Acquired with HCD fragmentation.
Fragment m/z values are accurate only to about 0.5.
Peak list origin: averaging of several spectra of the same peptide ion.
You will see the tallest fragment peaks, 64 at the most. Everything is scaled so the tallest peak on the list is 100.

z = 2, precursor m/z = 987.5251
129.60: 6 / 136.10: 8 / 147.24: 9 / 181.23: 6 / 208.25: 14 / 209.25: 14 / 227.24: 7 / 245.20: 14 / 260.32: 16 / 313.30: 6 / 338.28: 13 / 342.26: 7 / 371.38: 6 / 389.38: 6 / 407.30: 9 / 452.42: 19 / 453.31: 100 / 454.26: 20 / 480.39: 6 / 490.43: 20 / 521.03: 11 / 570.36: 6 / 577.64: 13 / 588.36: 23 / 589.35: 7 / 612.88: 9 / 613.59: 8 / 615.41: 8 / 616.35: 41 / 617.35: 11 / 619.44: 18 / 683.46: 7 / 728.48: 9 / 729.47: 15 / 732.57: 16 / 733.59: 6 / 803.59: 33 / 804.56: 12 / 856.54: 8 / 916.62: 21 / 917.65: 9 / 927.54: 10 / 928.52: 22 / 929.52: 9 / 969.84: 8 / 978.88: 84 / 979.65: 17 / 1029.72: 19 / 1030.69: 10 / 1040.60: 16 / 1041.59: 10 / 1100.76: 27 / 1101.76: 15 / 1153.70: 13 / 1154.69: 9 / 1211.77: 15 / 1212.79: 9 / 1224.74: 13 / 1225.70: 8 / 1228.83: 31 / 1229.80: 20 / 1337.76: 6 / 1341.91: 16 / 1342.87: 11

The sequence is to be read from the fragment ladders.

Precursor m/z 987.5251, charge 2+, neutral mass 1973.036 Da.

In the y series, reading runs from the C-terminus and begins at water plus a proton (19.018):
y1 147.24: +128.22 = K/Q
y2 260.32: +113.08 = L/I
y3 389.38: +129.06 = E
y4 490.43: +101.05 = T
y5 619.44: +129.01 = E
y6 732.57: +113.13 = L/I
y7 803.59: +71.02 = A
y8 916.62: +113.03 = L/I
y9 1029.72: +113.10 = L/I
y10 1100.76: +71.04 = A
y11 1228.83: +128.07 = K/Q
y12 1341.91: +113.08 = L/I
Mass difference, last y ion to MH+: 632.13 = a stretch that the mass alone does not identify

The steps fix <632.13>L(K/Q)ALLALETEL(K/Q), where a mass stands for residues that they leave open. Mass does not tell L from I, so L stands for either.

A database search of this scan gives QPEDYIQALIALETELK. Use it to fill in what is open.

- QPEDY: calculated 632.244, observed 632.13
Peptide mass: 1973.036 Da (calculated).

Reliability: 99%
Annotation:
- imm. Y, 136.10
- y1, 147.24
- b2-H2O, 208.25
- b2-NH3, 209.25
- y2, 260.32
- b3-NH3, 338.28
- y3-H2O, 371.38
- y3, 389.38
- b4-H2O, 452.42
- b4-NH3, 453.31
- b4-NH3 isotope, 454.26
- y4, 490.43
- b5-H2O, 615.41
- b5-NH3, 616.35
- b5-NH3 isotope, 617.35
- y5, 619.44
- b6-H2O, 728.48
- b6-NH3, 729.47
- y6, 732.57
- y6 isotope, 733.59
- y7, 803.59
- y7 isotope, 804.56
- b7-H2O, 856.54
- y8, 916.62
- y8 isotope, 917.65
- b8-H2O, 927.54
- b8-NH3, 928.52
- b8-NH3 isotope, 929.52
- parent-H2O(2+), 978.88
- y9, 1029.72
- y9 isotope, 1030.69
- b9-H2O, 1040.60
- y10, 1100.76
- y10 isotope, 1101.76
- b10-H2O, 1153.70
- y11-NH3, 1211.77
- y11-NH3 isotope, 1212.79
- b11-H2O, 1224.74
- y11, 1228.83
- y11 isotope, 1229.80
- b12-H2O, 1337.76
- y12, 1341.91
- y12 isotope, 1342.87